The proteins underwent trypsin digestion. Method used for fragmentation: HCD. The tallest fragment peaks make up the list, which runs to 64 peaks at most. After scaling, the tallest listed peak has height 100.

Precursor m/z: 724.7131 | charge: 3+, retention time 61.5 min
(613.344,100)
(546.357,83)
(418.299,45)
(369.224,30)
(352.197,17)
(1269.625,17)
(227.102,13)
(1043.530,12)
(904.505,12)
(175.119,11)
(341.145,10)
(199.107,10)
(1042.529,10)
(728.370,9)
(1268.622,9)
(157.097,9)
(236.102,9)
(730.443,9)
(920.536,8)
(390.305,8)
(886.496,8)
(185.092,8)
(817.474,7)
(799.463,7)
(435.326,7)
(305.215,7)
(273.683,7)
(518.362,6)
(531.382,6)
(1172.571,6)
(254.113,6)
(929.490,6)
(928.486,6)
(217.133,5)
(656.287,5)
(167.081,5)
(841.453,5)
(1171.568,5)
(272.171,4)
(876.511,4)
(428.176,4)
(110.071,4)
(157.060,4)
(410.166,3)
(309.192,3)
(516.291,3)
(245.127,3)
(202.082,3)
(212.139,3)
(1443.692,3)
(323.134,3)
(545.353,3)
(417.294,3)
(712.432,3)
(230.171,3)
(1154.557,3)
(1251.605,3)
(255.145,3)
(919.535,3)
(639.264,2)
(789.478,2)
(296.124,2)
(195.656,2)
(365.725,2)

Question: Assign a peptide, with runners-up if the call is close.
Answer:
#1 (tmtpro)-LQPSSSPENSLDPFPPR (99%)

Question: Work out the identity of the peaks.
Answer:
157.097: internal-PS-CO
167.081: internal-PS-H2O
175.119: y1
185.092: internal-PS
199.107: internal-PE-CO
202.082: internal-NS
217.133: internal-PF-CO
227.102: internal-PE
245.127: internal-PF
255.145: y2-NH3
272.171: y2
305.215: intact tag
323.134: internal-PEN-H2O
341.145: internal-PEN
352.197: y3-NH3
369.224: y3
390.305: a1
418.299: b1
428.176: internal-SPEN
516.291: y4
518.362: a2
546.357: b2
613.344: y5
656.287: internal-PENSLD
712.432: b4-H2O
728.370: y6
730.443: b4
789.478: a5
799.463: b5-H2O
817.474: b5
841.453: y7
876.511: a6
886.496: b6-H2O
904.505: b6
928.486: y8
929.490: y8+i
1042.529: y9
1043.530: y9+i
1171.568: y10
1172.571: y10+i
1251.605: y11-NH3
1268.622: y11

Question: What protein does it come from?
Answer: Ataxin-2-like protein (ATXN2L, Q8WWM7), residues 554 to 570.

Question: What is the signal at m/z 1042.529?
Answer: The ion y9 gives the peak at m/z 1042.529; it corresponds to the last 9 residues (NSLDPFPPR), charge 1+.

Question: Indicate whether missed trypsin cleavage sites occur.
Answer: No, none.